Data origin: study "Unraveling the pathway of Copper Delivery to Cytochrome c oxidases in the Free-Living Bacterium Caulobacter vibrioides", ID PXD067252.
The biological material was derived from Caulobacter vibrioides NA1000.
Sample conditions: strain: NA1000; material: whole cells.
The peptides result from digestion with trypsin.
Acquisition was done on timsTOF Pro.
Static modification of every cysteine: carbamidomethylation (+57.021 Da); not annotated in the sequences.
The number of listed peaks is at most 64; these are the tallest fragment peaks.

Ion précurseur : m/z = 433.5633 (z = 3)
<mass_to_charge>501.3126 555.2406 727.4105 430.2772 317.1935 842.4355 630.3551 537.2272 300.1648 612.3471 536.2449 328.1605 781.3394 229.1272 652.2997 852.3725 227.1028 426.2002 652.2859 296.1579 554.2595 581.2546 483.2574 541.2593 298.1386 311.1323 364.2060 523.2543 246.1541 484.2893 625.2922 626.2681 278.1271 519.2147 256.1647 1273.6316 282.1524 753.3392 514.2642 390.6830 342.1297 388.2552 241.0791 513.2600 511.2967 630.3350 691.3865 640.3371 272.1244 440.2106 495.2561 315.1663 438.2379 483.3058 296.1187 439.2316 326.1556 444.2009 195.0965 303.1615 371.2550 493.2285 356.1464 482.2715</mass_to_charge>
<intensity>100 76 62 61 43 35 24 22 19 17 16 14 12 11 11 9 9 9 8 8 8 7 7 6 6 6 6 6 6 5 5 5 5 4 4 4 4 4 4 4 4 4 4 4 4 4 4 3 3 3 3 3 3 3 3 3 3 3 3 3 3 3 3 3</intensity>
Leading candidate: QEAKDPEALAAR - 99%
Calculated mass: 1297.6626 Da
Matched intensity: 76%
Backbone bonds with an ion: 7 of 11
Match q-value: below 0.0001
Protein match: Propionyl-CoA carboxylase beta chain (CCNA_02054, A0A0H3CB02)
Residues: 442-453
Protein's organism: Caulobacter vibrioides
Annotated peaks:
227.10,internal PE
229.13,b(4)++
241.08,b(2)-NH3
246.15,y(2)
256.16,internal ALA
278.13,b(5)-NH3++
298.14,internal PEA
300.16,y(3)-NH3
311.13,b(3)-H2O
315.17,internal AKD
317.19,y(3)
326.16,b(6)-H2O++
342.13,internal DPE
364.21,y(7)++
390.68,b(7)-H2O++
426.20,b(8)-H2O++
430.28,y(4)
439.23,b(4)-H2O
440.21,b(4)-NH3
484.29,y(5)-NH3
501.31,y(5)
554.26,b(5)-H2O
555.24,b(5)-NH3
612.35,y(6)-H2O
630.36,y(6)
652.30,b(6)-NH3
727.41,y(7)
781.34,b(7)-NH3
842.44,y(8)
852.37,b(8)-NH3